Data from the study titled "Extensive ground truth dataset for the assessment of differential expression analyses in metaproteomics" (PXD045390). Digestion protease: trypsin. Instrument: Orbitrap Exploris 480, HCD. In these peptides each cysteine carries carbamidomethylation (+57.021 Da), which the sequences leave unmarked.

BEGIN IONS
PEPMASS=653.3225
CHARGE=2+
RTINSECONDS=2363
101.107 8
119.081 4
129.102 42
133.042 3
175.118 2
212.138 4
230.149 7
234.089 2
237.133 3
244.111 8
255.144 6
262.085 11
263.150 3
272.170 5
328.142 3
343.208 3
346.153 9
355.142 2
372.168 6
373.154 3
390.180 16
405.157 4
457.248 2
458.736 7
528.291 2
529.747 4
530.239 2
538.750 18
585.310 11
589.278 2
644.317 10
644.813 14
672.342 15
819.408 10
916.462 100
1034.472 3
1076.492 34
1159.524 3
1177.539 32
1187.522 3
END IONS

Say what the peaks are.
175.118 -> y1, 272.170 -> y2, 343.208 -> y3, 457.248 -> y4, 528.291 -> y5, 585.310 -> y6, 672.342 -> y7, 819.408 -> y8, 916.462 -> y9, 458.736 -> y9^2+, 1076.492 -> y10, 538.750 -> y10^2+, 1177.539 -> y11, 589.278 -> y11^2+, 230.149 -> b2, 390.180 -> b3, 1034.472 -> b10, 255.144 -> y2-17, 529.747 -> y10-18^2+, 530.239 -> y10-17^2+, 1159.524 -> y11-18, 212.138 -> b2-18, 372.168 -> b3-18, 373.154 -> b3-17, 101.107 -> a1, 644.317 -> precursor-18^2+, 644.813 -> precursor-17^2+, 234.089 -> TC-28 internal, 262.085 -> TC internal, 405.157 -> CPF internal, 133.042 -> immonium C(cam)

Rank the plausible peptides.
1. KTCPFSGANAPR (confidence 99%)

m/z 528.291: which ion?
The signal at m/z 528.291 corresponds to y5, namely the last 5 residues (ANAPR), charge 1+.

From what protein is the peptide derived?
Small ribosomal subunit protein bS18 (rpsR, Q1MJ11, Rhizobium johnstonii), residues 18 to 29.

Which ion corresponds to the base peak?
m/z 916.462 is identified as y9, representing the last 9 residues (PFSGANAPR), charge 1+.